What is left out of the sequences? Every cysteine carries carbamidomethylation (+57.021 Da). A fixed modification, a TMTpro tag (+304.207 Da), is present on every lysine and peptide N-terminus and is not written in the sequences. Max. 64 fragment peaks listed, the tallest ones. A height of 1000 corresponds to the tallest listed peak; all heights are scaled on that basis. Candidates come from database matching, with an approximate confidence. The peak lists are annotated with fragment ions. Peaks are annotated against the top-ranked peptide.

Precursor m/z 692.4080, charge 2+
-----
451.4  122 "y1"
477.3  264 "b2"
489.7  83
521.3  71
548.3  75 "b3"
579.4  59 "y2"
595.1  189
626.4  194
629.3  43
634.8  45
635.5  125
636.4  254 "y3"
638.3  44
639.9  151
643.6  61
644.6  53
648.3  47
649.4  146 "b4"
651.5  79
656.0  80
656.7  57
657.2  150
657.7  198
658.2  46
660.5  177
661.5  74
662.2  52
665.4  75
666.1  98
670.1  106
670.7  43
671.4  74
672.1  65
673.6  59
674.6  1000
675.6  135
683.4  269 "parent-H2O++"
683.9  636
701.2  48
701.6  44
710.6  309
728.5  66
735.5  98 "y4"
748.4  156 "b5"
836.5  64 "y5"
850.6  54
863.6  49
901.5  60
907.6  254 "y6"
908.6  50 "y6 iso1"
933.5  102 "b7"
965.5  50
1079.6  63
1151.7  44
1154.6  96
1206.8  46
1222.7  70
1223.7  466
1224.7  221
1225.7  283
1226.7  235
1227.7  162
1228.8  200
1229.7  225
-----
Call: GDATVGQK
Est. probability: 0.99
Precursor mass error: -0.0 ppm; Bond coverage: 6 of 7; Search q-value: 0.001; Species: Streptomyces formicae; Termini: one end was not made by the enzyme; Order taken from the database: G1-D2

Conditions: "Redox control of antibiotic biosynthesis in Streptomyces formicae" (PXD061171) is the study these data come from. Taxon: Streptomyces formicae. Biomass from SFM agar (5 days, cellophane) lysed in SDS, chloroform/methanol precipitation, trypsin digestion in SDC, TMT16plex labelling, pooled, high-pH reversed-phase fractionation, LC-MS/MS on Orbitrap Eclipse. The sample: material: whole-cell biomass; medium: SFM agar; time: 5 days growth. The protease used was trypsin. Fragmentation: CID; instrument: Orbitrap Eclipse. Expect fragment mass errors of up to 0.5 m/z.